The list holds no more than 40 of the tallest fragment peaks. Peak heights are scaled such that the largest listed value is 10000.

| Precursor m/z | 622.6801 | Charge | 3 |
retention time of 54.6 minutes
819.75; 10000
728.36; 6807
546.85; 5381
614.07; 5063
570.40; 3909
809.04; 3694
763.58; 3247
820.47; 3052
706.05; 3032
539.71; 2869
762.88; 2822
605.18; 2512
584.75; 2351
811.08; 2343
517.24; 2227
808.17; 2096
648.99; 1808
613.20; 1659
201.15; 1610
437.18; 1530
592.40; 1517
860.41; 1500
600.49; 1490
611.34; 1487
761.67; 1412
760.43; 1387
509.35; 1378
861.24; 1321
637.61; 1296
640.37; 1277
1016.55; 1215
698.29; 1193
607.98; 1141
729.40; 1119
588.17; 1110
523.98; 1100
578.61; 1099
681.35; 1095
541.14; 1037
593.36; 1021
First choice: DIINHLNYK[Carbamidomethyl]QPQVVK 0.70 / something unlisted 0.30
Observed mass: 1865.018 Da
Ions assigned: {"a2": 201.15, "y12^3": 509.35, "y8^2": 523.98, "y13^3": 546.85, "y5": 570.40, "b9^2 or y14^3": 584.75, "y10^2": 637.61, "b10^2": 648.99, "y6-17": 681.35, "y6": 698.29, "y11^2": 706.05, "b12^2": 761.67, "y12^2": 762.88, "b13^2": 811.08, "y13^2": 819.75, "b7": 820.47, "b14^2": 860.41}

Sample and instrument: Organism(s): Staphylococcus aureus subsp. aureus str. Newman. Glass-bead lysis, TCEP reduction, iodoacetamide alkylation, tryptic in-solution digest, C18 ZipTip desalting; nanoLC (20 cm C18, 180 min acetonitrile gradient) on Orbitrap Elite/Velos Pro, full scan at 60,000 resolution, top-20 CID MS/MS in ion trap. enzyme=trypsin. The method of fragmentation was CID. Fragment m/z values are accurate only to about 0.5.